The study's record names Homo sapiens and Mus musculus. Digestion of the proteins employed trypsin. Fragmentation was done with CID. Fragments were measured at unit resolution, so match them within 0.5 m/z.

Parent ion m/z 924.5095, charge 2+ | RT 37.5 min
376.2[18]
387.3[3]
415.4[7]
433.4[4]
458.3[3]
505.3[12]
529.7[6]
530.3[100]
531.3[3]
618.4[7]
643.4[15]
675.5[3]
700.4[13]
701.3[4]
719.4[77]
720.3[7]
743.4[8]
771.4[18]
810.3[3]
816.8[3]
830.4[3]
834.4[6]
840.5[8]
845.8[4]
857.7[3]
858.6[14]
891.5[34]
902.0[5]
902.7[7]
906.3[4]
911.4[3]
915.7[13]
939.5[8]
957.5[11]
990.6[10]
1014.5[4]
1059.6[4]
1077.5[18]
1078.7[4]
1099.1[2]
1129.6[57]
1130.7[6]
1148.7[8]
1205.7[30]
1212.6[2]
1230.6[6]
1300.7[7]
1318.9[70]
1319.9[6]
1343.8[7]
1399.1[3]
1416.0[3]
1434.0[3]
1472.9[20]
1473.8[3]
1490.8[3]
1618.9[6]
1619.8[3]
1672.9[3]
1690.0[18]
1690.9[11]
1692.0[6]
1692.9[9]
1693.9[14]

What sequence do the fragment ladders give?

A precursor at m/z 924.5095 with charge 2+ means a neutral mass of 1847.004 Da.

y ladder from the C-terminus, baseline water + proton = 19.018:
y1 376.2: +357.2 = K(+229.16)
y2 505.3: +129.1 = E
y3 618.4: +113.1 = L/I
y4 719.4: +101.0 = T
y5 834.4: +115.0 = D
y6 891.5: +57.1 = G
y7 990.6: +99.1 = V
y8 1077.5: +86.9 = S
y9 1148.7: +71.2 = A
y10 1205.7: +57.0 = G
y11 1318.9: +113.2 = L/I
From the end of the y ladder to the whole peptide (MH+): 529.1 = a gap (could be H + Y, or N + W, after taking off the terminal +229.16, in either order)

b series, N-terminal residue first, counted from a proton (1.007):
b2 415.4: +414.4 = a gap (could be A + N, or G + Q, after taking off the terminal +229.16, in either order)
b3 530.3: +114.9 = D
b4 643.4: +113.1 = L/I
b5 700.4: +57.0 = G
b6 771.4: +71.0 = A
b7 858.6: +87.2 = S
b8 957.5: +98.9 = V
b9 1014.5: +57.0 = G
b10 1129.6: +115.1 = D
b11 1230.6: +101.0 = T
b12 1343.8: +113.2 = L/I
b13 1472.9: +129.1 = E
MH+ minus water minus the last b ion: 357.1 = K(+229.16)

Putting the steps together: <414.4>DLGASVGDTLEK(+229.16). This is not a full sequence. Read L as L or I.

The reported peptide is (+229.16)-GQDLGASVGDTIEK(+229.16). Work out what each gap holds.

414.4 Da is (+229.16)-GQ, whose residues add up to 414.243.
Whole peptide: calculated 1847.004 Da, measured 1847.004.

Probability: 0.99
Identified fragments: {"376.2": "y1", "387.3": "a2", "415.4": "b2", "505.3": "y2", "530.3": "b3", "531.3": "b3 M+1", "618.4": "y3", "643.4": "b4", "700.4": "b5", "701.3": "b5 M+1", "719.4": "y4", "720.3": "y4 M+1", "743.4": "a6", "771.4": "b6", "830.4": "a7", "834.4": "y5", "840.5": "b7-H2O", "858.6": "b7", "891.5": "y6", "915.7": "p-H2O^2", "939.5": "b8-H2O", "957.5": "b8", "990.6": "y7", "1014.5": "b9", "1059.6": "y8-H2O", "1077.5": "y8", "1078.7": "y8 M+1", "1129.6": "b10", "1148.7": "y9", "1205.7": "y10", "1212.6": "b11-H2O", "1230.6": "b11", "1300.7": "y11-H2O", "1318.9": "y11", "1319.9": "y11 M+1", "1343.8": "b12", "1472.9": "b13", "1473.8": "b13 M+1"}